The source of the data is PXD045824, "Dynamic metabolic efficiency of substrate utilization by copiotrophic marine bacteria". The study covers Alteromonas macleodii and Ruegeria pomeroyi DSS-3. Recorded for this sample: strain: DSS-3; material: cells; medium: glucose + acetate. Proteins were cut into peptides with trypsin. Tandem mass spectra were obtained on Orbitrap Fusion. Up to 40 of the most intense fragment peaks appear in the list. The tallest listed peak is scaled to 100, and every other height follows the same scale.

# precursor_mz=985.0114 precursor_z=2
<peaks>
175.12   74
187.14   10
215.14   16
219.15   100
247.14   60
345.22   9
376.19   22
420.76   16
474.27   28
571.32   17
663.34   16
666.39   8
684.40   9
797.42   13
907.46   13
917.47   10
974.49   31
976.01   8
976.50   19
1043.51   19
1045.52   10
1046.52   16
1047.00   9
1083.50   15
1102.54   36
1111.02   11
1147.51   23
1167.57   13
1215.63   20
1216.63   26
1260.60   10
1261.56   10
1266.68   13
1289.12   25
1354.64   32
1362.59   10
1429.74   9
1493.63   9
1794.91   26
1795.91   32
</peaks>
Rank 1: FVEFYGTGLDRLPLADR
Conf.: strong
Modifications: none
Formula: C91H137N23O26
Precursor mass error: -1.1 ppm
Intensity explained: 51%
Bond coverage: 6 of 16
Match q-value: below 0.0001
Taxon: Ruegeria pomeroyi
Measured neutral mass: 1968.008 Da
Order not fixed by the main ion series: F1-V2, F4-R11, L14-D16
Peaks accounted for:
<peaks>
175.12   74 y1
187.14   10 unknown
215.14   16 unknown
219.15   100 a2
247.14   60 b2
345.22   9 unknown
376.19   22 b3
420.76   16 unknown
474.27   28 y4
571.32   17 y5
663.34   16 unknown
666.39   8 y6-18
684.40   9 y6
797.42   13 y14^2+
907.46   13 unknown
917.47   10 unknown
974.49   31 unknown
976.01   8 precursor-18^2+
976.50   19 precursor-17^2+
1043.51   19 unknown
1045.52   10 unknown
1046.52   16 unknown
1047.00   9 unknown
1083.50   15 unknown
1102.54   36 unknown
1111.02   11 unknown
1147.51   23 unknown
1167.57   13 unknown
1215.63   20 unknown
1216.63   26 unknown
1260.60   10 unknown
1261.56   10 unknown
1266.68   13 y12-17
1289.12   25 unknown
1354.64   32 unknown
1362.59   10 unknown
1429.74   9 y13-17
1493.63   9 unknown
1794.91   26 b16
1795.91   32 b16 isotope
</peaks>
Probably co-isolated: FVMGGELEYDRVNNDLGAGGGTLDEIGR (3+, m/z 985.47): y3 345.22, y9 917.47, y10 974.49, y11 1045.52, y12 1102.54, y13 1215.63